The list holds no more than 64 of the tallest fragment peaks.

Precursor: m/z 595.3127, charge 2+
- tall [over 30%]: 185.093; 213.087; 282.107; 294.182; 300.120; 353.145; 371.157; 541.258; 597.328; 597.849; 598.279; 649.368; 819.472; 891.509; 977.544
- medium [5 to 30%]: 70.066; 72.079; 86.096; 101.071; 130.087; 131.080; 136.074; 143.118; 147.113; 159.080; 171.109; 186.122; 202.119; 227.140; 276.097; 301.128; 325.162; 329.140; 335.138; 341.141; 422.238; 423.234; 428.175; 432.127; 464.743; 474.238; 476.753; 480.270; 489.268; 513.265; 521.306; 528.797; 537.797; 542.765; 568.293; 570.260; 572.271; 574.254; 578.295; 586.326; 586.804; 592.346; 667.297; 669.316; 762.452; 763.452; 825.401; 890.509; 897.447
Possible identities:
  DPSAGLGAVGAFK (prob. 99%)
Modifications: none | Calculated monoisotopic mass: 1188.6139 Da | Precursor error: -2.6 ppm | Cleavages seen: 12 of 12 | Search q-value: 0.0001 | Precursor neutral mass: 1188.611 Da | Order not shown by the fragments: none
Marked peaks: Imm-P at 70.066; Imm-V at 72.079; Imm-L/I at 86.096; y1-NH3 at 130.087; y1 at 147.113; a2 at 185.093; b2 at 213.087; b3-H2O at 282.107; y2 at 294.182; b3 at 300.120; b4-H2O at 353.145; b4 at 371.157; y4 at 422.238; b5 at 428.175; y11-H2O 2+ at 480.270; y11 2+ at 489.268; a6 at 513.265; y5 at 521.306; y12-H2O 2+ at 528.797; y12 2+ at 537.797; b6 at 541.258; parent-NH3 2+ at 586.804; y6 at 592.346; b7 at 598.279; y7 at 649.368; b8 at 669.316; y8 at 762.452; y9 at 819.472; b10 at 825.401; y10 at 890.509; y11 at 977.544

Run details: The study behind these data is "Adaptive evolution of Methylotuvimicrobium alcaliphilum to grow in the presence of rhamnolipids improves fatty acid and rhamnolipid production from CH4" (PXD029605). Species of origin: Methylotuvimicrobium alcaliphilum 20Z. The sample: material: cells; medium: Pi medium with methane. Peptides were produced with trypsin as the protease. Spectrometer: 6550 iFunnel Q-TOF LC/MS.